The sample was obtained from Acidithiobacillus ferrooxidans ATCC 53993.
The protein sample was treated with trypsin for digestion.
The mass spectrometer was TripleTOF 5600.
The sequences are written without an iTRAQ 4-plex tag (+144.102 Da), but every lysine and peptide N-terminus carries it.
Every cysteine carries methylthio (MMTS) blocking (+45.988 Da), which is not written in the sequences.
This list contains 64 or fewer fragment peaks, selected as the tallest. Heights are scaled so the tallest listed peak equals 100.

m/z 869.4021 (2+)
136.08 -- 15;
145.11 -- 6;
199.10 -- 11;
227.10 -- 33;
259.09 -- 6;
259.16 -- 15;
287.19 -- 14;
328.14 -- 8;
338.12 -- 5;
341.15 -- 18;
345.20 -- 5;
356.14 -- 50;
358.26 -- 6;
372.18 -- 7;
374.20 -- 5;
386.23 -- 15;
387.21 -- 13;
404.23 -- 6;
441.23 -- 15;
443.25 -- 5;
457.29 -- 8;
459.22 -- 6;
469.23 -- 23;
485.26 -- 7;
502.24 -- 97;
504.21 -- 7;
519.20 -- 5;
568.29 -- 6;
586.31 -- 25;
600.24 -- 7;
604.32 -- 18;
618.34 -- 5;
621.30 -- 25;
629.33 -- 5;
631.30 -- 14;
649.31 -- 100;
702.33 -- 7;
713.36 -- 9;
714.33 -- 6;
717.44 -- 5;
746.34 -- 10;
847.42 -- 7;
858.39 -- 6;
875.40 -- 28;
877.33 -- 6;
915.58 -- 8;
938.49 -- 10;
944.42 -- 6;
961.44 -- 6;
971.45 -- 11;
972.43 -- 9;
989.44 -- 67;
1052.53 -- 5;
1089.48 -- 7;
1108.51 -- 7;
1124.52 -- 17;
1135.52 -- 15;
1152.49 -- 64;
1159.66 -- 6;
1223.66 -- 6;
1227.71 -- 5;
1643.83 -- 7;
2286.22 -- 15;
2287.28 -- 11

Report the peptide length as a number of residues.
Residue count: 13.

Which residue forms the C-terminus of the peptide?
Valine, symbol V.

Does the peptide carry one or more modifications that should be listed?
No, there is none to report.

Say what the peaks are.
649.31	b4
502.24	b3
989.44	b7
1152.49	b8
356.14	PEE internal
227.10	PE internal
875.40	b6
586.31	y5
469.23	PEEL internal
136.08	Imm-Y
631.30	b4-H2O
387.21	b2
971.45	b7-H2O
372.18	EEL internal
504.21	PENY internal
961.44	a7
145.11	intact tag
568.29	y5-H2O
259.09	EE internal

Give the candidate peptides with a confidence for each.
NQDFPENYPEELV (confidence 99%)

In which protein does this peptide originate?
2-dehydro-3-deoxyphosphooctonate aldolase (kdsA, B5EPM6), residues 269 to 281.

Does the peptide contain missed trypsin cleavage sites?
Missed cleavages: none.

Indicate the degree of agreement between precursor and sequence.
With a calculated m/z of 869.4080, the error comes to -6.8 ppm.